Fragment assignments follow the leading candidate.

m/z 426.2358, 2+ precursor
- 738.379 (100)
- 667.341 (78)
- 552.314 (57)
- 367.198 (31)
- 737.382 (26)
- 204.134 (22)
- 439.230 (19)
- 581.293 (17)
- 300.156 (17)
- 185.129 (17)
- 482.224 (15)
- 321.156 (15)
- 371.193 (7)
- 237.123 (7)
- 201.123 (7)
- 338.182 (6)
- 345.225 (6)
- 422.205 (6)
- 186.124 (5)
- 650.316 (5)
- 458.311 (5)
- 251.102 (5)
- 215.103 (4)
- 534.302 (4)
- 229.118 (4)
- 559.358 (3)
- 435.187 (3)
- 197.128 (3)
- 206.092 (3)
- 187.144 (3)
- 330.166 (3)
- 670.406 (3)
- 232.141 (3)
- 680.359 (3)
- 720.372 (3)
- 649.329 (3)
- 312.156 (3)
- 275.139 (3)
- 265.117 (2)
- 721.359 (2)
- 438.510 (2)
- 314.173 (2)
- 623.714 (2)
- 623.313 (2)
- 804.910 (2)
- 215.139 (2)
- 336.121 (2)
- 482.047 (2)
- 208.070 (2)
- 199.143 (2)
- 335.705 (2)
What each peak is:
| m/z | ion |
|---|---|
| 338.182 | y2 |
| 439.230 | y3 |
| 552.314 | y4 |
| 667.341 | y5 |
| 738.379 | y6 |
| 185.129 | b2 |
| 300.156 | b3 |
| 321.156 | y2-NH3 |
| 422.205 | y3-NH3 |
| 534.302 | y4-H2O |
| 649.329 | y5-H2O |
| 650.316 | y5-NH3 |
| 720.372 | y6-H2O |
| 187.144 | internal LT-CO |
| 197.128 | internal LT-H2O |
| 201.123 | internal DL-CO |
| 215.139 | internal LT |
| 229.118 | internal DL |
| 237.123 | internal TY-CO |
| 265.117 | internal TY |
| 312.156 | internal DLT-H2O |
| 330.166 | internal DLT |
Potential peptides:
1) IADLTYR - 99%
Modifications: none
Calculated monoisotopic mass: 850.4549 Da
Matched intensity: 66%
Bonds covered: 5 of 6
Source protein: Serine esterase (CT1856, Q8KBD2)
Residues: 199-205
Protein's organism: Chlorobaculum tepidum
Observed mass: 850.457 Da
Order not shown by the fragments: Y6-R7
Likely also present: IGVVDYGK (2+, m/z 425.74): y2 204.134, y3 367.198, y4 482.224, y5 581.293, y6 680.359, y7 737.382

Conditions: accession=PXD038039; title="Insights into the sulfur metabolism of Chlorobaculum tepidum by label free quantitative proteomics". This sample is of Chlorobaculum tepidum TLS origin. Conditions of this sample: material: whole cell lysate; time: 40 hours post incubation. Protein cleavage by trypsin. The data were collected using HCD fragmentation.